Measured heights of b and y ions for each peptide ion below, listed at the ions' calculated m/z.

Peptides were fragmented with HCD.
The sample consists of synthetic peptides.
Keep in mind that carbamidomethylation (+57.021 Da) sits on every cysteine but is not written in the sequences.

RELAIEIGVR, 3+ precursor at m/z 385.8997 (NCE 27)
175.119 140 y1
222.650 50 y4^2
274.187 40 y2
286.151 30 b2
331.209 709 y3
399.235 140 b3
444.293 599 y4
470.272 999 b4
573.336 460 y5
583.356 410 b5
686.420 40 y6
712.399 330 b6

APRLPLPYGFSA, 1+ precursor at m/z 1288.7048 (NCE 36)
169.097 120 b2
177.087 110 y2
325.198 999 b3
438.282 200 b4
641.293 529 y6
648.419 100 b6
851.430 90 y8
1217.668 90 y11

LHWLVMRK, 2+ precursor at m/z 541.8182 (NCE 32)
147.113 30 y1
251.150 659 b2
416.747 20 y6^2
434.254 40 y3
437.230 180 b3
468.765 20 b7^2
485.276 380 y7^2
533.323 120 y4
550.314 20 b4
646.407 310 y5
780.423 20 b6
832.486 999 y6
969.545 30 y7

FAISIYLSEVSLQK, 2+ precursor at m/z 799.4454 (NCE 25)
147.113 50 y1
219.113 350 b2
275.171 60 y2
332.197 150 b3
388.255 70 y3
419.229 220 b4
475.287 220 y4
532.313 80 b5
574.356 90 y5
590.335 20 y10^2
690.393 60 y12^2
695.376 90 b6
703.398 120 y6
790.430 559 y7
808.460 30 b7
903.515 410 y8
1024.535 20 b9
1066.578 999 y9
1123.603 30 b10
1179.662 220 y10
1210.635 20 b11
1266.694 529 y11
1379.778 100 y12
1450.815 10 y13

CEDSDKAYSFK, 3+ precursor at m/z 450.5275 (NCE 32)
147.113 819 y1
290.081 330 b2
294.181 599 y2
372.208 120 y6^2
381.213 759 y3
405.107 290 b3
429.721 70 y7^2
473.237 579 y8^2
492.139 40 b4
530.751 549 y9^2
544.277 729 y4
595.272 170 y10^2
607.166 120 b5
615.314 999 y5
743.409 210 y6
858.436 120 y7
945.468 60 y8

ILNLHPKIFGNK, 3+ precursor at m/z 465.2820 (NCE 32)
147.113 100 y1
227.175 120 b2
261.156 60 y2
318.177 90 y3
341.218 70 b3
402.242 100 y7^2
465.246 210 y4
470.772 330 y8^2
527.314 60 y9^2
578.330 120 y5
584.335 430 y10^2
640.877 659 y11^2
706.425 70 y6
803.477 999 y7
940.536 130 y8

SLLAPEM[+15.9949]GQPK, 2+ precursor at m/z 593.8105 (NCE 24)
201.123 360 b2
244.166 70 y2
314.207 589 b3
385.245 290 b4
401.692 500 y7^2
429.246 10 y4
437.210 210 y8^2
493.752 210 y9^2
576.281 20 y5
705.324 20 y6
802.376 999 y7
873.413 380 y8
943.455 30 b9
986.498 160 y9

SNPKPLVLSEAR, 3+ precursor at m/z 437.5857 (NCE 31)
175.119 110 y1
202.082 290 b2
231.619 20 y4^2
246.156 400 y2
288.161 40 y5^2
299.135 20 b3
375.199 160 y3
442.764 110 y8^2
462.231 999 y4
506.811 40 y9^2
524.283 20 b5
555.338 30 y10^2
575.315 699 y5
637.367 200 b6
674.383 140 y6
736.435 130 b7
787.467 40 y7
884.520 430 y8

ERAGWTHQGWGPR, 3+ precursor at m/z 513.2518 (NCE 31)
175.119 70 y1
272.172 30 y2
286.151 30 b2
286.651 30 y5^2
329.193 160 y3
414.210 30 b4
419.209 260 y7^2
419.701 370 b7^2
469.733 150 y8^2
483.731 310 b8^2
512.241 120 b9^2
515.273 150 y4
572.294 999 y5
591.284 100 y10^2
600.289 150 b5
605.281 30 b10^2
626.802 70 y11^2
633.792 80 b11^2
700.353 809 y6
701.337 719 b6
837.411 120 y7
838.395 250 b7
938.459 30 y8

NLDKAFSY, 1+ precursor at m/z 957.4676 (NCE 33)
182.081 10 y1
228.134 609 b2
269.113 60 y2
343.161 330 b3
416.182 20 y3
471.256 220 b4
542.293 999 b5
615.314 200 y5
689.362 310 b6
730.341 110 y6
776.394 90 b7
843.425 20 y7